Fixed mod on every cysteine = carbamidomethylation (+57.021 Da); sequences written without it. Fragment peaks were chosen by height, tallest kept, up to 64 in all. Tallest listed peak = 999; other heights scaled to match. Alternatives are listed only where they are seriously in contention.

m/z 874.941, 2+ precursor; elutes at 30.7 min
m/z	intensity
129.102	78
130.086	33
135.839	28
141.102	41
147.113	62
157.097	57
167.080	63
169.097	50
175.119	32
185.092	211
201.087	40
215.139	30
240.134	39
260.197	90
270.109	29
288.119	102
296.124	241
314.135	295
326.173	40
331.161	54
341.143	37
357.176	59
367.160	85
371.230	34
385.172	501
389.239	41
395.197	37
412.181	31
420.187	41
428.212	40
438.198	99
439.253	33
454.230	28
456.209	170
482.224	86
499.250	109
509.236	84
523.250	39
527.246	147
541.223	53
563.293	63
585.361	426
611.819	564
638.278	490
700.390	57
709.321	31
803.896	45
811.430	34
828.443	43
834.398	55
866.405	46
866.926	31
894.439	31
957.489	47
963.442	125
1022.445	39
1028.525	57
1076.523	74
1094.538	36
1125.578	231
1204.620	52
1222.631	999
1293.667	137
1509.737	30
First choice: AAPSEAPPAEQDPVELK (confidence 99%)
Modified residues: none; Monoisotopic mass: 1747.8628 Da; Matched intensity: 87%; Cleavages seen: 13 of 16; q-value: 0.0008; Neutral mass: 1747.867 Da; Order not fixed by the main ion series: S4-E5, P13-V14
Interpreted peaks: 129.10 (y1-H2O), 130.09 (y1-NH3), 141.10 (internal AP-CO), 147.11 (y1), 157.10 (internal PS-CO), 167.08 (internal PS-H2O), 169.10 (internal AP), 185.09 (internal PS), 201.09 (internal EA), 240.13 (b3), 260.20 (y2), 270.11 (internal SEA-H2O), 288.12 (internal SEA), 296.12 (internal PSE-H2O), 314.14 (internal PSE), 326.17 (internal PVE), 341.14 (internal QDP), 371.23 (y3-H2O), 385.17 (internal APSE), 389.24 (y3), 428.21 (a5), 438.20 (b5-H2O), 439.25 (internal PVEL), 456.21 (b5), 482.22 (internal PSEAP), 499.25 (a6), 509.24 (b6-H2O), 523.25 (internal PPAEQ), 527.25 (b6), 541.22 (internal PAEQD), 563.29 (y10++), 585.36 (y5), 611.82 (y11++), 638.28 (internal PPAEQD), 700.39 (y6), 803.90 (y15++), 828.44 (y7), 957.49 (y8), 1028.53 (y9), 1125.58 (y10), 1204.62 (y11-H2O), 1222.63 (y11), 1293.67 (y12), 1509.74 (y14)

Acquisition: The sample was taken from Equus caballus. The sample: material: embryo (conceptus). The proteins underwent trypsin digestion. Recorded with HCD fragmentation (instrument: Q Exactive HF).